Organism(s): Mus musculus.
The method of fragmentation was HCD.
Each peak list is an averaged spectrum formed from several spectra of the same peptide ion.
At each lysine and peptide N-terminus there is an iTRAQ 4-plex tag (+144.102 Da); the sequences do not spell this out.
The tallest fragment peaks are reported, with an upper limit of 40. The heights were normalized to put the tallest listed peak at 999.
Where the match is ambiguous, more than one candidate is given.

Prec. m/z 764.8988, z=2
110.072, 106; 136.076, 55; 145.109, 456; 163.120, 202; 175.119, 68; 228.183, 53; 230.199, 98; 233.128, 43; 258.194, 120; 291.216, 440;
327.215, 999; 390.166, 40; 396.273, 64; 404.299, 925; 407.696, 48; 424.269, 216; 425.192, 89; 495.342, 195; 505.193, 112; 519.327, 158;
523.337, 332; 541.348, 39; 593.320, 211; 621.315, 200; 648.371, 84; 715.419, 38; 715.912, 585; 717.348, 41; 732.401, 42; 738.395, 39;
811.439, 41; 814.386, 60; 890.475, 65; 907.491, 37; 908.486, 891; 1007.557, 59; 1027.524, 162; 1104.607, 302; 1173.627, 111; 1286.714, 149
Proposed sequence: IS[+79.9663]PVPYEDIK
Conf.: 99%
Modifications: phosphorylation on S2; Chemical formula: C62[13C]6H110N13[15N]2O22P; Monoisotopic mass: 1527.7829 Da; Intensity explained: 85%; Backbone bonds with an ion: 9 of 9; Species: Mus musculus
Annotated peaks: b2-H3PO4 at 327.22, y2 at 404.30, y6 at 908.49, precursor-H3PO4++ at 715.91, tag ion at 145.11, y1 at 291.22, b4-H3PO4 at 523.34, y8 at 1104.61, b3-H3PO4 at 424.27, a4 at 593.32, b4 at 621.32, b8-H3PO4 at 1027.52, y3 at 519.33, b1 at 258.19, int PYED at 505.19, y9-H3PO4 at 1173.63, a1 at 230.20, b2 at 425.19, y4 at 648.37, y6-H2O at 890.48, y7 at 1007.56, Y immonium at 136.08, y5 at 811.44, int PYE at 390.17